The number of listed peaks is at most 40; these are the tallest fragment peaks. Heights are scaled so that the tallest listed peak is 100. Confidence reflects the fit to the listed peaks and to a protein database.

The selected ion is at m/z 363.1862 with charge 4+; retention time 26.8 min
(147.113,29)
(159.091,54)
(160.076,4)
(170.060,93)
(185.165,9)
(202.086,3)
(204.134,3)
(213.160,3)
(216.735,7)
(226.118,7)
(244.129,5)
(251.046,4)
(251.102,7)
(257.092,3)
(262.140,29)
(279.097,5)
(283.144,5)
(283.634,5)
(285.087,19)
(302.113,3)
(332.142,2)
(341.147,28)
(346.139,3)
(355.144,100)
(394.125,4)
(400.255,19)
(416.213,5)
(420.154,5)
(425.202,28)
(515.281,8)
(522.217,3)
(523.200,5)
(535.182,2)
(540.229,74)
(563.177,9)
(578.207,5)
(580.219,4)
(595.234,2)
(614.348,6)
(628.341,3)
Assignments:
147.113 → y1+
204.134 → y2+
Match: IPNDGHISHFQGK
Conf.: 60%
Measured neutral mass: 1448.716 Da

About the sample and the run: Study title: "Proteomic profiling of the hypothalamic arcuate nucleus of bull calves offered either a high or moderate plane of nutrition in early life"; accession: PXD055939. The analysed material came from Bos taurus. Sample conditions: material: hypothalamic arcuate nucleus. Enzyme: trypsin. Acquisition: HCD on Q Exactive HF.